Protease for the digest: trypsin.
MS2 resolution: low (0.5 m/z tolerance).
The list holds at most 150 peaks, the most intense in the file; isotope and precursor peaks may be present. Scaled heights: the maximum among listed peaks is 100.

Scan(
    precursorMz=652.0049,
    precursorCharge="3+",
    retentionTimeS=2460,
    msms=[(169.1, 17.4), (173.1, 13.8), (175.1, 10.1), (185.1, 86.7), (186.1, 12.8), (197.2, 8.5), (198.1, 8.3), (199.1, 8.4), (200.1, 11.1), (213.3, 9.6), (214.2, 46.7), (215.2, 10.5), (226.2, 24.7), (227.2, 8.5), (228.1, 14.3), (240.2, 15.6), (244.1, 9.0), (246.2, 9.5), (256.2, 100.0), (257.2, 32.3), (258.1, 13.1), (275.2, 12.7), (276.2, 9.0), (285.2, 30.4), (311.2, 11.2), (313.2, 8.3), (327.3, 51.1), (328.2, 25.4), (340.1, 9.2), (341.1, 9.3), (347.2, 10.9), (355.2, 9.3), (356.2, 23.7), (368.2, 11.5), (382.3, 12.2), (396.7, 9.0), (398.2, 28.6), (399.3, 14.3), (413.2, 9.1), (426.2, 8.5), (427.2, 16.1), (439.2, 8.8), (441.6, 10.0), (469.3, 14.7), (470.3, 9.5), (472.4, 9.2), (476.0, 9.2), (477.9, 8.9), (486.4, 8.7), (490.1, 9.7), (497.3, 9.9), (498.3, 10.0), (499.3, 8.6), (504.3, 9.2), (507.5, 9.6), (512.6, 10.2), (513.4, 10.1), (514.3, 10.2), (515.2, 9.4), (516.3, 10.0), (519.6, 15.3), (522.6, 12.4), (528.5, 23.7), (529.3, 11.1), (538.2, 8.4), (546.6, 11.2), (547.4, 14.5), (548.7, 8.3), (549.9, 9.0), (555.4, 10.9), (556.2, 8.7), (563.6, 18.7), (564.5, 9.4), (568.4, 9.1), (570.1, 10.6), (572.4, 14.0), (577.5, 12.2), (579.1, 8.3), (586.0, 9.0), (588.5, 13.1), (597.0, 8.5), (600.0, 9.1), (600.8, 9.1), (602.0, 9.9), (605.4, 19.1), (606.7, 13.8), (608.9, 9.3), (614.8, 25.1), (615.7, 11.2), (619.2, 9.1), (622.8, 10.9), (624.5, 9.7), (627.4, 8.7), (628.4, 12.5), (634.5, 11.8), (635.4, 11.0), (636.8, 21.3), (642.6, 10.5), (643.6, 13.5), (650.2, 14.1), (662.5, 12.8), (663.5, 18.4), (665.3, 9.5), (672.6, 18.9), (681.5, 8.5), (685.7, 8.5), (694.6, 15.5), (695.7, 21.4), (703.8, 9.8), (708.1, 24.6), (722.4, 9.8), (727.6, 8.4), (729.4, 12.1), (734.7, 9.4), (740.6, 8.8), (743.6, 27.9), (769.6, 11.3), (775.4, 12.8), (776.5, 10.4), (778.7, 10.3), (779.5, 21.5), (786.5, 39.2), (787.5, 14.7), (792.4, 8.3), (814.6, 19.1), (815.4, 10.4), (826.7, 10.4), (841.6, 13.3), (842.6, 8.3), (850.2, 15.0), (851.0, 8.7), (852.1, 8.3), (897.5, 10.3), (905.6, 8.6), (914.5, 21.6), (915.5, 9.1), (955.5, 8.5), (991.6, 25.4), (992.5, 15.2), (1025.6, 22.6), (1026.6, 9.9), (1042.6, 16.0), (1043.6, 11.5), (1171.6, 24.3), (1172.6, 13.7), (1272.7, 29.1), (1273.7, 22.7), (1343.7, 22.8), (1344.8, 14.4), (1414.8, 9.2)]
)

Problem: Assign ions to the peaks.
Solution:
m/z 185.1: b2+
m/z 228.1: a3+
m/z 256.2: b3+
m/z 275.2: y2+
m/z 327.3: b4+
m/z 398.2: b5+
m/z 469.3: b6+
m/z 636.8: y12++
m/z 672.6: y13++
m/z 708.1: y14++
m/z 729.4: y7+
m/z 743.6: y15++
m/z 786.5: y8+
m/z 787.5: y8+ isotope
m/z 814.6: y17++
m/z 850.2: y18++
m/z 897.5: y9-NH3+
m/z 914.5: y9+
m/z 915.5: y9+ isotope
m/z 1042.6: y10+
m/z 1043.6: y10+ isotope
m/z 1171.6: y11+
m/z 1172.6: y11+ isotope
m/z 1272.7: y12+
m/z 1273.7: y12+ isotope
m/z 1343.7: y13+
m/z 1344.8: y13+ isotope
m/z 1414.8: y14+

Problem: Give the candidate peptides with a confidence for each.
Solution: [+42.0106]-AAAAAAAAATEQQGSNGPVKK (0.99)

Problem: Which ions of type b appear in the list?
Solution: b2, b3, b4, b5 and b6.

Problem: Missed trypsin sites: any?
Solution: The chain stayed uncut after K20, which makes 1.

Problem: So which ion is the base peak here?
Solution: Identity of m/z 256.2: b3+ - the first 3 residues (AAA), charge 1+.